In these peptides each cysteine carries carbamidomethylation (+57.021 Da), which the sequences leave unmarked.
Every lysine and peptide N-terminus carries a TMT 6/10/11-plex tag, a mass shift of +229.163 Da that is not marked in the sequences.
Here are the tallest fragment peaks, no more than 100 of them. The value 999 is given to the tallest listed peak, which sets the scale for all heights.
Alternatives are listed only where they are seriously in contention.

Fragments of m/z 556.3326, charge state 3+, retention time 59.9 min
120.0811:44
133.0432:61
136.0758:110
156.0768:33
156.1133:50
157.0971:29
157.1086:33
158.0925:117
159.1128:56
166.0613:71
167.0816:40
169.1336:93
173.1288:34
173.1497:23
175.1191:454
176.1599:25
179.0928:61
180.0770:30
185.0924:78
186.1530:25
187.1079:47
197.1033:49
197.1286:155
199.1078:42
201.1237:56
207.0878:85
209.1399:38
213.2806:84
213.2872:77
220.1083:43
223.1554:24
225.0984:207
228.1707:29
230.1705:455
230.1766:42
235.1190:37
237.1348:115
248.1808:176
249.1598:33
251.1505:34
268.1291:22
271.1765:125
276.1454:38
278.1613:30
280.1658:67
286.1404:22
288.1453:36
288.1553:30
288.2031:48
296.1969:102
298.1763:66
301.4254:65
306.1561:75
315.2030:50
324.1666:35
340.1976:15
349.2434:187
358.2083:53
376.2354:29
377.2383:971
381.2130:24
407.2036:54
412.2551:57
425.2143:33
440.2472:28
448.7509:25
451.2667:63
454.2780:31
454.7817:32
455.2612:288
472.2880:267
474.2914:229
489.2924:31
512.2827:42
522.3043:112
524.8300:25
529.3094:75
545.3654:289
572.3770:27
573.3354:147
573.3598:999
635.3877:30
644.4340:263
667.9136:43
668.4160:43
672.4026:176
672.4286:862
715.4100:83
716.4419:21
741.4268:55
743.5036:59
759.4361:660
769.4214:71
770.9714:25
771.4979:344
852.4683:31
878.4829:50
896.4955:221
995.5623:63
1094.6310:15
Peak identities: Imm-F 120.08, internal PS-CO 157.10, y1-H2O 157.11, y1-NH3 158.09, internal SV-CO 159.11, internal PS-H2O 167.08, internal PV-CO 169.13, internal VT-CO 173.13, y1 175.12, internal PS 185.09, internal SV 187.11, internal HS-CO 197.10, internal PV 197.13, internal TP 199.11, internal VT 201.12, internal HS-H2O 207.09, internal VH-CO 209.14, internal HS 225.10, intact tag 230.17, internal VH 237.13, internal TPS-H2O 268.13, y2-NH3 271.18, internal VTP-H2O 280.17, internal TPS 286.14, internal SVT 288.16, y2 288.20, internal PVV 296.20, internal VTP 298.18, internal VHS-H2O 306.16, internal VHS 324.17, a1 349.24, y3-NH3 358.21, b1 377.24, internal HSVT 425.21, y8++ 448.75, y4-H2O 454.28, b6++ 454.78, y4-NH3 455.26, y4 472.29, b2 474.29, b7-H2O++ 489.29, a3 545.37, y5 573.34, b3 573.36, a4 644.43, y6 672.40, b4 672.43, y7-H2O 741.43, a5 743.50, y7 759.44, b5 771.50, y8-H2O 878.48, y8 896.50, y9 995.56, y10 1094.63
Putative peptide: FPVVVHSVTPSLR 99%
PTMs: only the fixed ones
Molecular formula: C75[13C]4H128N19[15N]O19
Precursor mass error: -0.6 ppm
Matched intensity: 81%
Cleavages seen: 11 of 12
Protein's organism: Mus musculus
Measured neutral mass: 1665.976 Da
Stretches of unproven order: P10-S11

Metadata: The biological source of the sample is Mus musculus. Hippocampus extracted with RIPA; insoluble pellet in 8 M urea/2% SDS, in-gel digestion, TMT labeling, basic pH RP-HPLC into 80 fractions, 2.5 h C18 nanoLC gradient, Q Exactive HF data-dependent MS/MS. Sample details: run type: fraction series; material: hippocampus; time: 12 months of age; extract: RIPA-insoluble fraction (8 M urea, 2% SDS); tmt mix: wild type and N40K transgenic; fraction: 36. The proteins underwent trypsin digestion. Spectra were acquired by HCD fragmentation; the instrument was Q Exactive HF.